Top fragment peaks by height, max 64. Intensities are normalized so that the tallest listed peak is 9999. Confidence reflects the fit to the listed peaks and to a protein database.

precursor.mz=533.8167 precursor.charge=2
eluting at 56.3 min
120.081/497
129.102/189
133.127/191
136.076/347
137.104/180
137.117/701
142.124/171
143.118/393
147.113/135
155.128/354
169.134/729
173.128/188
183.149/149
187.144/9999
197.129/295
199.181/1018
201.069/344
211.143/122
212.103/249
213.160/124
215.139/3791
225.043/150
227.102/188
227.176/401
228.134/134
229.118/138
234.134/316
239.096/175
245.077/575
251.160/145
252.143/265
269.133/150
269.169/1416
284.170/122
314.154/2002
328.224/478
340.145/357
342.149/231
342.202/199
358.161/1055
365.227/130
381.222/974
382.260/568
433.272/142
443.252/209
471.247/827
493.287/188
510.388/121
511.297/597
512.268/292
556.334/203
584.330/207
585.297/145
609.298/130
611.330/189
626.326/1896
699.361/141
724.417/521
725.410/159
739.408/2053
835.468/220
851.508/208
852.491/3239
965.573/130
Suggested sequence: TLLIDELNK[Label:13C(6)15N(2)] (99%)
Mass error: +2.5 ppm
Backbone bonds with an ion: 7 of 8
Organism: Homo sapiens
Measured neutral mass: 1065.619 Da
Residues whose order the peaks leave open: E6-L7
Marked peaks: 155.128: y1; 269.169: y2; 511.297: y4; 626.326: y5; 739.408: y6; 852.491: y7; 965.573: y8; 215.139: b2; 328.224: b3; 556.334: b5; 137.117: y1-H2O; 251.160: y2-H2O; 252.143: y2-NH3; 365.227: y3-NH3; 493.287: y4-H2O; 609.298: y5-NH3; 835.468: y7-NH3; 197.129: b2-H2O; 187.144: a2; 199.181: int LL-CO; 227.176: int LL; 228.134: int LN; 229.118: int ID; 245.077: int DE; 342.202: int LID; 358.161: int IDE; 471.247: int LIDE

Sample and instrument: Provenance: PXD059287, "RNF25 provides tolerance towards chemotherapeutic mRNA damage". Species of origin: Homo sapiens. Protease: trypsin. Precursors were fragmented using HCD; instrument: Q Exactive Plus.